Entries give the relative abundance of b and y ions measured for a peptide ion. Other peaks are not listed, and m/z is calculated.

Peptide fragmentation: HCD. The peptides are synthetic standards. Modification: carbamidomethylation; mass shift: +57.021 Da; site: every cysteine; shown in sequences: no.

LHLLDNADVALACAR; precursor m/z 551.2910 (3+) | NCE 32
175.12 [9] [y1]; 246.16 [6] [y2]; 251.15 [15] [b2]
295.66 [6] [y5(2+)]; 353.70 [3] [b6(2+)]; 364.23 [22] [b3]
380.71 [5] [y7(2+)]; 389.22 [6] [b7(2+)]; 406.19 [25] [y3]
438.22 [5] [y8(2+)]; 446.73 [13] [b8(2+)]; 473.74 [1] [y9(2+)]
477.22 [90] [y4]; 477.32 [9] [b4]; 496.26 [6] [b9(2+)]
590.31 [81] [y5]; 592.35 [11] [b5]; 661.35 [100] [y6]
706.39 [22] [b6]; 760.41 [24] [y7]; 777.43 [13] [b7]
875.44 [15] [y8]; 892.45 [81] [b8]; 991.52 [13] [b9]
1062.56 [15] [b10]

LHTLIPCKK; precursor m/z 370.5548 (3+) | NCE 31
147.11 [7] [y1]; 251.15 [62] [b2]; 266.65 [24] [y4(2+)]
275.21 [28] [y2]; 352.20 [74] [b3]; 430.26 [2] [y7(2+)]
435.24 [40] [y3]; 465.28 [24] [b4]; 532.29 [100] [y4]
578.37 [2] [b5]; 645.38 [6] [y5]

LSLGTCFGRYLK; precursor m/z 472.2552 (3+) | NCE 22
147.11 [1] [y1]; 201.12 [20] [b2]; 522.77 [4] [y8(2+)]
551.28 [41] [y9(2+)]; 607.82 [100] [y10(2+)]; 651.34 [89] [y11(2+)]

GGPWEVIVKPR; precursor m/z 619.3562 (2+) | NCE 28
175.12 [5] [y1]; 212.10 [14] [b3]; 272.17 [36] [y2]
398.18 [13] [b4]; 400.27 [42] [y3]; 420.77 [3] [y7(2+)]
499.34 [54] [y4]; 513.81 [4] [y8(2+)]; 527.22 [31] [b5]
562.33 [99] [y9(2+)]; 590.85 [13] [y10(2+)]; 612.42 [100] [y5]
626.29 [30] [b6]; 711.49 [88] [y6]; 739.38 [15] [b7]
838.45 [12] [b8]; 840.53 [57] [y7]; 1026.61 [17] [y8]
1123.66 [1] [y9]

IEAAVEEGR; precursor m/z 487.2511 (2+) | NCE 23
175.12 [2] [y1]; 232.14 [4] [y2]; 243.13 [69] [b2]
295.15 [2] [y5(2+)]; 314.17 [19] [b3]; 361.18 [5] [y3]
366.19 [5] [y7(2+)]; 385.21 [12] [b4]; 430.71 [3] [y8(2+)]
484.28 [6] [b5]; 490.23 [27] [y4]; 589.29 [26] [y5]
613.32 [1] [b6]; 660.33 [24] [y6]; 731.37 [100] [y7]
860.41 [19] [y8]

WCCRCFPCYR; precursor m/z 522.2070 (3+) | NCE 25
298.14 [13] [y4(2+)]; 332.13 [1] [b4(2+)]; 338.18 [1] [y2]
347.12 [7] [b2]; 412.14 [3] [b5(2+)]; 485.68 [7] [b6(2+)]
498.21 [5] [y3]; 529.74 [4] [y7(2+)]; 595.27 [46] [y4]
609.75 [60] [y8(2+)]; 689.77 [100] [y9(2+)]; 742.33 [2] [y5]
902.36 [1] [y6]; 970.35 [3] [b6]

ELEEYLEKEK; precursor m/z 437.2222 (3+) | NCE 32
147.11 [42] [y1]; 243.13 [23] [b2]; 267.15 [3] [y4(2+)]
276.16 [39] [y2]; 323.69 [18] [y5(2+)]; 404.25 [61] [y3]
405.22 [41] [y6(2+)]; 469.75 [14] [y7(2+)]; 533.29 [100] [y4]
590.81 [4] [y9(2+)]; 646.38 [92] [y5]; 809.44 [45] [y6]
938.48 [11] [y7]

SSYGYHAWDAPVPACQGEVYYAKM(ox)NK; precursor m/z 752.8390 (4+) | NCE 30
147.11 [2] [y1]; 175.07 [4] [b2]; 261.16 [3] [y2]
385.70 [1] [y6(2+)]; 408.19 [4] [y3]; 467.23 [3] [y7(2+)]
534.21 [3] [b9(2+)]; 536.29 [4] [y4]; 558.93 [36] [y14(3+)]
569.73 [4] [b10(2+)]; 607.32 [6] [y5]; 618.26 [11] [b11(2+)]
695.28 [3] [b6]; 766.32 [5] [b7]; 770.39 [7] [y6]
789.36 [9] [y13(2+)]; 837.88 [100] [y14(2+)]; 887.42 [5] [y15(2+)]
933.45 [8] [y7]; 935.94 [8] [y16(2+)]; 952.39 [4] [b8]
1032.52 [5] [y8]; 1067.42 [10] [b9]; 1138.46 [33] [b10]
1161.56 [3] [y9]; 1218.58 [5] [y10]; 1307.60 [2] [y22(2+)]
1334.58 [9] [b12]

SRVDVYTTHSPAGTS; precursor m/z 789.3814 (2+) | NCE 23
432.21 [100] [y5]; 519.24 [50] [y6]; 736.86 [100] [b14(2+)]
1146.55 [100] [b10]